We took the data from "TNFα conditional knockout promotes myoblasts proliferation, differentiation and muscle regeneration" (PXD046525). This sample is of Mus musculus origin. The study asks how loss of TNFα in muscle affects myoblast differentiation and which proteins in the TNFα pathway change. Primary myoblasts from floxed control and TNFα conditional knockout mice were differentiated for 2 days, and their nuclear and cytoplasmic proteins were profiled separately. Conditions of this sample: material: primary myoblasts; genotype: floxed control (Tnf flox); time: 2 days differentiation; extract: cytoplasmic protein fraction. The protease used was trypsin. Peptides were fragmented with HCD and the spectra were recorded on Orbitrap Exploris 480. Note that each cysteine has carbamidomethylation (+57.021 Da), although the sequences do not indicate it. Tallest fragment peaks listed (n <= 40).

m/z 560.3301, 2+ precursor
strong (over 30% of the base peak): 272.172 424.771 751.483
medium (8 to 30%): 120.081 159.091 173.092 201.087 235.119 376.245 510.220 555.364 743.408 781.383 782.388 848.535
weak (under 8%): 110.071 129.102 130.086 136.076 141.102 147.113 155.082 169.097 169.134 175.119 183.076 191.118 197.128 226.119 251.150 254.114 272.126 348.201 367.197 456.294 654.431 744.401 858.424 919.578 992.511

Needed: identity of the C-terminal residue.
R = arginine.

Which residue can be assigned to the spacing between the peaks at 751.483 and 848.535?
The spacing comes out at 97.052. That corresponds to proline (P), residue mass 97.053.

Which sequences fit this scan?
EAAPPVVAIPR 0.99

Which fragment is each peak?
int AP-CO 141.10; int AP 169.10; int PV-CO 169.13; a2+ 173.09; y1+ 175.12; b2-H2O+ 183.08; int PV 197.13; b2+ 201.09; b3-H2O+ 254.11; b3+ 272.13; y2+ 272.17; y7++ 376.25; y8++ 424.77; y4+ 456.29; y5+ 555.36; y6+ 654.43; y7+ 751.48; y8+ 848.54; y9+ 919.58

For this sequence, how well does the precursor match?
The deviation from the calculated m/z of 560.3297 is +0.8 ppm.

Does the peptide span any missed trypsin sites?
Count: 0.

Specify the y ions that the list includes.
y1, y2, y4, y5, y6, y7, y8 and y9.

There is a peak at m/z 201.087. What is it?
The peak at m/z 201.087 is the ion b2+, which here means the first 2 residues (EA), charge 1+.